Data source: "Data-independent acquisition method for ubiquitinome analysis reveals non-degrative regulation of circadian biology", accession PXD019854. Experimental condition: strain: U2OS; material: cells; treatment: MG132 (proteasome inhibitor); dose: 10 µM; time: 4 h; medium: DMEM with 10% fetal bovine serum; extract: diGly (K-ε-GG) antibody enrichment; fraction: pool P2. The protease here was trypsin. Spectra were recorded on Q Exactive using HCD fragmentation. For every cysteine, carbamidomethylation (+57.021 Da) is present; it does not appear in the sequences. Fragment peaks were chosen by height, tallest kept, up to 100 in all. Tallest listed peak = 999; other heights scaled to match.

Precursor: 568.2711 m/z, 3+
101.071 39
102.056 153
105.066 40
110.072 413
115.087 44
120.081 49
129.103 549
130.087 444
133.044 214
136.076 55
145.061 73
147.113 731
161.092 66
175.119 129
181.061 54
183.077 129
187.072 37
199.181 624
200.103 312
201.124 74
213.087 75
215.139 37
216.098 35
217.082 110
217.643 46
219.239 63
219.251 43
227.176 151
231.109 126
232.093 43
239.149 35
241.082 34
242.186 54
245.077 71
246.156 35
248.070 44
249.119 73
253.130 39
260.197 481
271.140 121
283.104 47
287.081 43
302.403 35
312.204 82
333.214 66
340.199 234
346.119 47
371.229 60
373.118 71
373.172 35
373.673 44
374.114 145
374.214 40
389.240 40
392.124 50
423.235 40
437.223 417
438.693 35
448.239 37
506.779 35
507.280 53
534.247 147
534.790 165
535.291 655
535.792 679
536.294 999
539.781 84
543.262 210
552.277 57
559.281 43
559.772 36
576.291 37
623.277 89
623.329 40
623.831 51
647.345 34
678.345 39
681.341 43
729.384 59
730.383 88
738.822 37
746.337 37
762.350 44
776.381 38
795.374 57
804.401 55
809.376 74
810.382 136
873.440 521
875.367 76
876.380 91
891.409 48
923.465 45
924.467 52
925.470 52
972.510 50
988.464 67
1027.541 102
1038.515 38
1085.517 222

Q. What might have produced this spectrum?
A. {"ILSGSCPDPK[GG]CQAR": "confident"}

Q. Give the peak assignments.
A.
  175.119 y1
  246.156 y2
  374.214 y3
  534.247 y4
  776.381 y5
  873.440 y6
  437.223 y6^2
  988.464 y7
  1085.517 y8
  543.262 y8^2
  623.277 y9^2
  738.822 y12^2
  227.176 b2
  371.229 b4
  199.181 a2
  232.093 internal SGS
  373.118 internal CPD
  392.124 internal SGSC
  552.277 internal PDPK[GG]
  101.071 imm. Q
  133.044 imm. C(cam)

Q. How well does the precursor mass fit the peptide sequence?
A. The computed m/z is 568.2715; the error is therefore -0.7 ppm.